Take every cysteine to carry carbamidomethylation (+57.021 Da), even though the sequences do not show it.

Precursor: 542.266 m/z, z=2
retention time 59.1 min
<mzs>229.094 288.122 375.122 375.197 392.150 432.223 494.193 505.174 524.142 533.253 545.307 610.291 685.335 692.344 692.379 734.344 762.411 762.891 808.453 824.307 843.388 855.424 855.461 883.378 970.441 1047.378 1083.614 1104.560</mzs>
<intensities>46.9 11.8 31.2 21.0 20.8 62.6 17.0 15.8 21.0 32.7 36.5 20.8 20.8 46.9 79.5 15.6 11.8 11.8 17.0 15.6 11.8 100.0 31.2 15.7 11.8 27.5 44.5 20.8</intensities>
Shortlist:
1. NNYFLGEAR: 0.99
Calculated monoisotopic mass: 1082.5145 Da
Backbone bonds with an ion: 5 of 8
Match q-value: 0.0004
Protein match: Molecular chaperone DnaK (D915_000234, A0A4E0S0G8)
Precursor neutral mass: 1082.517 Da
Interpreted peaks:
m/z 229.09: b2
m/z 375.20: y3
m/z 392.15: b3
m/z 432.22: y4
m/z 533.25: precursor-H2O^2+
m/z 545.31: y5
m/z 692.38: y6
m/z 855.42: y7

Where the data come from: The sample under study is from Fasciola hepatica. Digestion of the proteins employed trypsin.